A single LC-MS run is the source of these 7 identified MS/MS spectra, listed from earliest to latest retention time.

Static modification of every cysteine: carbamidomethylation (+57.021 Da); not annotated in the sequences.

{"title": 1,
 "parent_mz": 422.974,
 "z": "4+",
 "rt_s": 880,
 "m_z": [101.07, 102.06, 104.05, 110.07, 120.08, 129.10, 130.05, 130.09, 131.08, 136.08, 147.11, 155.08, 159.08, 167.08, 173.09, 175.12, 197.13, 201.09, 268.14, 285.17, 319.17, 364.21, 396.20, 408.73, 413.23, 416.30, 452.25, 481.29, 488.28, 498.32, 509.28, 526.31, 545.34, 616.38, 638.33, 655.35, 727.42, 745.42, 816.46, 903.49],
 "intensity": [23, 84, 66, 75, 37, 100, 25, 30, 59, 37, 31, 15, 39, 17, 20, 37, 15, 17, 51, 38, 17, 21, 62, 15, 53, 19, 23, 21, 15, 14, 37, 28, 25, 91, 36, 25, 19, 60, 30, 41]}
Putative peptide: QRQLEMSAEAERLK
Confidence: confident, 99%
Also possible: none found
Protein: Plectin (PLEC, Q15149) | Organism: Homo sapiens | Precursor neutral mass: 1687.867 Da
Fragment ions: 129.10 is y1-H2O | 616.38 is y5 | 102.06 is imm(E) | 104.05 is imm(M) | 396.20 is b3-NH3 | 745.42 is y6 | 131.08 is int SA-CO | 413.23 is b3 | 268.14 is b2-NH3 | 903.49 is y8 | 159.08 is int SA | 285.17 is b2 | 509.28 is b4-NH3 | 638.33 is b5-NH3 | 147.11 is y1 | 816.46 is y7 | 130.09 is y1-NH3 | 526.31 is b4 | 545.34 is y4 | 655.35 is b5 | 101.07 is a1 | 452.25 is y8^2 | 364.21 is y6-H2O^2 | 173.09 is int AE-CO | 416.30 is y3 | 727.42 is y6-H2O | 201.09 is int AE | 319.17 is b5-H2O^2 | 408.73 is y7^2 | 498.32 is a4

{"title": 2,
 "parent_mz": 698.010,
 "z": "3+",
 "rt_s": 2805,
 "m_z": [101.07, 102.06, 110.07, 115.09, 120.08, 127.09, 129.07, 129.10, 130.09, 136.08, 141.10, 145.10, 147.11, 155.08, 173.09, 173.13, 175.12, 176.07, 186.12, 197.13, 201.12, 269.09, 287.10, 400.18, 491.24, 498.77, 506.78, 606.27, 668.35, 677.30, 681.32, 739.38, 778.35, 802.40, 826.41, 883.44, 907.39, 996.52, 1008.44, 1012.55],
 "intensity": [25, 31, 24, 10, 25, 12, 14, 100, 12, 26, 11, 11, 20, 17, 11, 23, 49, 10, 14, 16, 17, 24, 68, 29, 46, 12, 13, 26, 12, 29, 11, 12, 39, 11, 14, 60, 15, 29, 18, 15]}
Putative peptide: KLQRELEDATETADAMNR with an M+1 precursor
Confidence: fairly confident, 90%
Also possible: none found
Protein: Myosin-9 (MYH9, P35579) | Organism: Homo sapiens | Precursor neutral mass: 2091.008 Da (M+1 peak)
Fragment ions: 175.12 is y1 | 491.24 is y4 | 778.35 is y7 | 102.06 is imm(E) | 677.30 is y6 | 606.27 is y5 | 101.07 is imm(Q) | 1008.44 is y9 | 1012.55 is b8 | 907.39 is y8 | 506.78 is b8^2

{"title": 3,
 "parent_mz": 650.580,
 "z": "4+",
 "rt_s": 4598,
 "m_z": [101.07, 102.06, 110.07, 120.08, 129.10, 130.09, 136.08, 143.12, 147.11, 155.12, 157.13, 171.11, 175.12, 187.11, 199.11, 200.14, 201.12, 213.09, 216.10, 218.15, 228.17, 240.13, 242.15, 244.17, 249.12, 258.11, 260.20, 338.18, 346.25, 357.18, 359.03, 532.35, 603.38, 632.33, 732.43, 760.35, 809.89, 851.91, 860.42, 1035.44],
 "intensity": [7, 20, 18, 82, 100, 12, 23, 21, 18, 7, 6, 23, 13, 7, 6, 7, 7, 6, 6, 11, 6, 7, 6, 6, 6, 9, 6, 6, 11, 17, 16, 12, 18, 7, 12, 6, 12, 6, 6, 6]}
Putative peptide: VAADVKEYERENVDTFEASVKAK with an M+1 precursor
Confidence: fairly confident, 90%
Also possible: none found
Protein: Serine/threonine-protein kinase PRP4 homolog (PRP4K, Q13523) | Organism: Homo sapiens | Precursor neutral mass: 2598.291 Da (M+1 peak)
Fragment ions: 129.10 is y1-H2O | 120.08 is imm(F) | 136.08 is imm(Y) | 171.11 is b2 | 143.12 is a2 | 102.06 is imm(E) | 603.38 is y6 | 147.11 is y1 | 357.18 is b4 | 809.89 is b14^2 | 130.09 is y1-NH3 | 532.35 is y5 | 732.43 is y7 | 218.15 is y2 | 346.25 is y3 | 258.11 is int AAD | 200.14 is y2-H2O | 201.12 is y2-NH3 | 187.11 is int SV | 242.15 is b3 | 228.17 is int VK | 860.42 is b15^2 | 249.12 is int TF

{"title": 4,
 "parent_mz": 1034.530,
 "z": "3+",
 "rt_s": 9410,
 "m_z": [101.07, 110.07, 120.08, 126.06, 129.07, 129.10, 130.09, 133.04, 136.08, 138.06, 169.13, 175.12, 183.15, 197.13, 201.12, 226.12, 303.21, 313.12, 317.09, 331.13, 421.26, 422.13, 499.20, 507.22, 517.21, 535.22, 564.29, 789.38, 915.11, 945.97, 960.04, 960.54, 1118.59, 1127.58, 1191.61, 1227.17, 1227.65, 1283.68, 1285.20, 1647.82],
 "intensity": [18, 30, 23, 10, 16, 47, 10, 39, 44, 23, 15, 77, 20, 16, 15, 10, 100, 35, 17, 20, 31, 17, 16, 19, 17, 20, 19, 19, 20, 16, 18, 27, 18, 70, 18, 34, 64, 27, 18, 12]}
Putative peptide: SSCSLIAFN(+0.98)SDRPGVLGIVPLQGQGEDKR
Confidence: fairly confident, 85%
Also possible: none found
Protein: Coronin-7 (CORO7, P57737) | Organism: Homo sapiens | Precursor neutral mass: 3100.568 Da
Fragment ions: 303.21 is y2 | 175.12 is y1 | 1127.58 is y10 | 1227.65 is y23^2 | 133.04 is imm(C(cam)) | 960.54 is y18^2+i | 120.08 is imm(F) | 535.22 is b5 | 507.22 is a5 | 789.38 is y7 | 564.29 is y10^2 | 101.07 is imm(Q) | 1118.59 is y21^2 | 960.04 is y18^2 | 317.09 is b3-H2O | 517.21 is b5-H2O | 422.13 is b4 | 197.13 is int VP | 201.12 is int SL | 169.13 is int VP-CO

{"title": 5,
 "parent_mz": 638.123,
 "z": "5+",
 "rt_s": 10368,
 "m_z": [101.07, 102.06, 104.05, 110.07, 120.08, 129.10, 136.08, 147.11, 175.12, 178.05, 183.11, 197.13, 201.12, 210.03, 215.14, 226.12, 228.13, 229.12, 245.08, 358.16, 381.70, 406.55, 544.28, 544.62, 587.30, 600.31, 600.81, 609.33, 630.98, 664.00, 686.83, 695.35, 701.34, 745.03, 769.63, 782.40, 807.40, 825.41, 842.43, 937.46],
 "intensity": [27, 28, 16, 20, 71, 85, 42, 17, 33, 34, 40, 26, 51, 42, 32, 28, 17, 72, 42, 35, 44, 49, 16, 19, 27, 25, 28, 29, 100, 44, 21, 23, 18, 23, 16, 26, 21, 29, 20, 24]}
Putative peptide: IDEINKELNQVMEQLGDARIDRQESSR
Confidence: fairly confident, 90%
Also possible: none found
Protein: Structural maintenance of chromosomes protein 1A (SMC1A, Q14683) | Organism: Homo sapiens | Precursor neutral mass: 3185.579 Da
Fragment ions: 630.98 is y16^3 | 229.12 is b2 | 201.12 is a2 | 406.55 is y10^3 | 381.70 is y6^2 | 664.00 is y17^3 | 245.08 is int DE | 358.16 is b3 | 175.12 is y1 | 609.33 is y10^2 | 825.41 is y21^3 | 102.06 is imm(E) | 600.81 is y10-NH3^2 | 101.07 is imm(Q) | 587.30 is y15^3 | 782.40 is y20^3 | 600.31 is y10-H2O^2 | 695.35 is y12^2 | 686.83 is y12-NH3^2 | 807.40 is y14-NH3^2 | 842.43 is b7 | 544.62 is y14^3+i | 228.13 is int IN | 104.05 is imm(M) | 544.28 is y14^3

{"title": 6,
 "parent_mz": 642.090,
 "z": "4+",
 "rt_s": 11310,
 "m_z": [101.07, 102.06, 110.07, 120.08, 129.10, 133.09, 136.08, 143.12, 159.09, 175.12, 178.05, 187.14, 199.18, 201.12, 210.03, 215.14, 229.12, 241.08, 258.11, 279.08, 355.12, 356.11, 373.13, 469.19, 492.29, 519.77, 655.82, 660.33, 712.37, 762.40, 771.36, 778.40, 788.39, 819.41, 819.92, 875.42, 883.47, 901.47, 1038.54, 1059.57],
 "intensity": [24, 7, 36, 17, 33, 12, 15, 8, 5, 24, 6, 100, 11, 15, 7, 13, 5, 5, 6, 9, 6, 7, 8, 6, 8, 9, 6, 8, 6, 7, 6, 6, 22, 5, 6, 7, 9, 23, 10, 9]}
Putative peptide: TLQEDLVKDVLSNAHIQNELER with an M+1 precursor
Confidence: fairly confident, 90%
Also possible: none found
Protein: DNA-directed RNA polymerase II subunit RPB1 (POLR2A, P24928) | Organism: Homo sapiens | Precursor neutral mass: 2564.331 Da (M+1 peak)
Fragment ions: 187.14 is a2 | 110.07 is imm(H) | 101.07 is imm(Q) | 175.12 is y1 | 901.47 is y7 | 788.39 is y6 | 201.12 is int LS | 215.14 is b2 | 1038.54 is y8 | 883.47 is y15^2 | 519.77 is y8^2 | 660.33 is y5 | 373.13 is int QED | 102.06 is imm(E) | 655.82 is y11^2 | 771.36 is y6-NH3 | 819.92 is y14^2+i | 258.11 is int QE | 355.12 is int QED-H2O | 712.37 is y12^2 | 229.12 is int DL | 819.41 is y14^2

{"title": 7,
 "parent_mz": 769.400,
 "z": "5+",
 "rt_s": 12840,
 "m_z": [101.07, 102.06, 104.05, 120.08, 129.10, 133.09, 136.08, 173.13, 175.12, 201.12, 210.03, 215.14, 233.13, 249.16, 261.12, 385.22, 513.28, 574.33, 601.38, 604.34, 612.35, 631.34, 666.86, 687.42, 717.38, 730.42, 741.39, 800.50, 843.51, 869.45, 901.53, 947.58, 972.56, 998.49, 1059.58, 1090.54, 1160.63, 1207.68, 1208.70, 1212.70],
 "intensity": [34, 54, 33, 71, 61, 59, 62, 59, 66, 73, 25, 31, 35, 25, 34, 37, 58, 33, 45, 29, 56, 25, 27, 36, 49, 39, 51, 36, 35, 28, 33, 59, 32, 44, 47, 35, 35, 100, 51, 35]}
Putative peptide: RLDQVEQELNELRETEGGTVLTATTSELEAINKR
Confidence: fairly confident, 90%
Also possible: none found
Protein: Structural maintenance of chromosomes protein 3 (SMC3, Q9UQE7) | Organism: Homo sapiens | Precursor neutral mass: 3841.964 Da
Fragment ions: 175.12 is y1 | 513.28 is b4 | 612.35 is b5 | 102.06 is imm(E) | 741.39 is b6 | 717.38 is y13^2 | 1059.58 is y9 | 601.38 is y5 | 998.49 is b8 | 730.42 is y6 | 385.22 is b3 | 1160.63 is y10 | 843.51 is y7 | 1090.54 is b19-H2O^2 | 101.07 is imm(Q) | 972.56 is y8 | 869.45 is b7 | 666.86 is y12^2 | 631.34 is y11^2

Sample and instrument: Sample: Homo sapiens. The sample: material: peripheral blood mononuclear cells; treatment: untreated control; extract: nuclear proteins; method: Q Exactive LC-MS/MS. For digestion, trypsin was used. Dissociation method: HCD.